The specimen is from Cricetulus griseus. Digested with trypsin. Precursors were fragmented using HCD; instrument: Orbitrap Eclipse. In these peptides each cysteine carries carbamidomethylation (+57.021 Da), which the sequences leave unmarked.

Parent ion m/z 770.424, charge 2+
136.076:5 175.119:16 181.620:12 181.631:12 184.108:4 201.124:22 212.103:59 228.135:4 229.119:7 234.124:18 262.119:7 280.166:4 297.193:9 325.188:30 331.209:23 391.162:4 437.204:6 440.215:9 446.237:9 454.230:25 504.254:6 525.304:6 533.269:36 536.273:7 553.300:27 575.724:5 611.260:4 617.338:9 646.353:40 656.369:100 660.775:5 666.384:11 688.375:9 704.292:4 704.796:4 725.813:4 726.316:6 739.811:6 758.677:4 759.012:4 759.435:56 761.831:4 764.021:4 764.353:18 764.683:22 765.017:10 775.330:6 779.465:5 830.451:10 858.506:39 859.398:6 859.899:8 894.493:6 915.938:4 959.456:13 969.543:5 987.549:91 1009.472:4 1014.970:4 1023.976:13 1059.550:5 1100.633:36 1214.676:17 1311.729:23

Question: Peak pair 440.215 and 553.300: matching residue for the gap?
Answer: Here the gap is 113.085, a match for leucine or isoleucine (L/I) with its residue mass of 113.084.

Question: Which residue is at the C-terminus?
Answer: Arginine, R.

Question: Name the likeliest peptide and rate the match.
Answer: DLPNIEVLLSDGVR, high, 99%

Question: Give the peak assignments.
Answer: 656.37 (y12^2+) | 987.55 (y9) | 212.10 (PN internal) | 759.44 (y7) | 646.35 (y6) | 858.51 (y8) | 1100.63 (y10) | 533.27 (y5) | 325.19 (LPN internal) | 553.30 (b5) | 454.23 (PNIE internal) | 331.21 (y3) | 1311.73 (y12) | 201.12 (a2) | 1214.68 (y11) | 175.12 (y1) | 666.38 (PNIEVL internal) | 440.22 (b4) | 446.24 (y4) | 229.12 (b2) | 536.27 (b5-17) | 894.49 (b8) | 525.30 (a5) | 969.54 (y9-18) | 184.11 (PN-28 internal) | 228.14 (NI internal)

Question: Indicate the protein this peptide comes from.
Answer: DNA (cytosine-5)-methyltransferase 1 (H671_4g12469, A0A061I9I5), residues 1845 to 1858 (shared; other genes: 3).